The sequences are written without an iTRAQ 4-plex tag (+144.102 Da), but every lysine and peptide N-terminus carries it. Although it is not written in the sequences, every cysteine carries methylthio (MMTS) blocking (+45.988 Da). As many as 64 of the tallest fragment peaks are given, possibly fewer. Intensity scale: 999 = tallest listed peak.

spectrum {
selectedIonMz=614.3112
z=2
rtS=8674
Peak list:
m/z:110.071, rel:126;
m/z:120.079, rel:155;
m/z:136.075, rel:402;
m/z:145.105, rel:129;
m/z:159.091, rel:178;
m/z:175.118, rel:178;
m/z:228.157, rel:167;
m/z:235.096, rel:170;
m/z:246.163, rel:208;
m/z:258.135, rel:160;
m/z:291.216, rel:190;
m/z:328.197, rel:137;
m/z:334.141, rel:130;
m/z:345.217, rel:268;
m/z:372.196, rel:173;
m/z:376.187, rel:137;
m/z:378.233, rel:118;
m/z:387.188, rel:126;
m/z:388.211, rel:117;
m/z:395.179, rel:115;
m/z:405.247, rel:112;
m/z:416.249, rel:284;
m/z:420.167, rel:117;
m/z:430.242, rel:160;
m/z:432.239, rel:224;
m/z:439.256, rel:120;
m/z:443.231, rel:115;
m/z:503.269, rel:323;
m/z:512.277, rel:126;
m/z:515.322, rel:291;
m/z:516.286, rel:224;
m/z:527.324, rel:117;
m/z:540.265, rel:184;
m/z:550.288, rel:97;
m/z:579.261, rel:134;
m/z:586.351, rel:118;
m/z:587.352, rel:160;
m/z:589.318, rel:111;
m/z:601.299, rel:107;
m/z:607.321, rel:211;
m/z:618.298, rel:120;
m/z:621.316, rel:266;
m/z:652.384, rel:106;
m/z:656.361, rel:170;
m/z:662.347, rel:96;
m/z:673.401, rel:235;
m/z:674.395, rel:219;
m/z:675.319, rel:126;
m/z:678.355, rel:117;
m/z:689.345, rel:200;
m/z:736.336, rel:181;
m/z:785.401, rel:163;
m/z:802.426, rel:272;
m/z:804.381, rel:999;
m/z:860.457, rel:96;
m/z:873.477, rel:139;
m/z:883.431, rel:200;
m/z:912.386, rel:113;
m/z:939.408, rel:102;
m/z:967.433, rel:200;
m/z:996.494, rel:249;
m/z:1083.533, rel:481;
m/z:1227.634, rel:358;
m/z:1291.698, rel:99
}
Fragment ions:
120.079: F immonium
175.118: y(1)
420.167: y(3)-NH3
550.288: y(4)
589.318: b(4)-H2O
607.321: b(4)
621.316: y(5)
678.355: b(5)
736.336: y(6)
883.431: y(7)
996.494: y(8)
1227.634: precursor
Match: SLFDALCIR
Estimated confidence: 0.99
Could also be: none in contention
Formula: C51[13C]3H90N13[15N]O14S2
Monoisotopic mass: 1226.6273 Da
Precursor error: -15.9 ppm
Explained intensity: 19%
Cleavages seen: 6 of 8
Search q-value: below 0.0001
From protein: Uncharacterized protein (DN052_00275, A0A2W1KQK0)
Order taken from the database: L6-I8

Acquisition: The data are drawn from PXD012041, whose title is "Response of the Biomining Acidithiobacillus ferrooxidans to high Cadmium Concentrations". Source species: Acidithiobacillus ferrooxidans ATCC 53993. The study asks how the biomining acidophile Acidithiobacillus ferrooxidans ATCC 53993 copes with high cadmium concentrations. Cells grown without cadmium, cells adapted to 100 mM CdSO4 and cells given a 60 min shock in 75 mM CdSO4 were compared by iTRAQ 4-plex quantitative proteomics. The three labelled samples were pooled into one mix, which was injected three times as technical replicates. The sample: strain: ATCC 53993; material: cells; itraq mix: control (114), adapted to 100 mM CdSO4 (115), 60 min shock in 75 mM CdSO4 (116). The peptides come from proteins digested with trypsin. MS/MS acquired on TripleTOF 5600.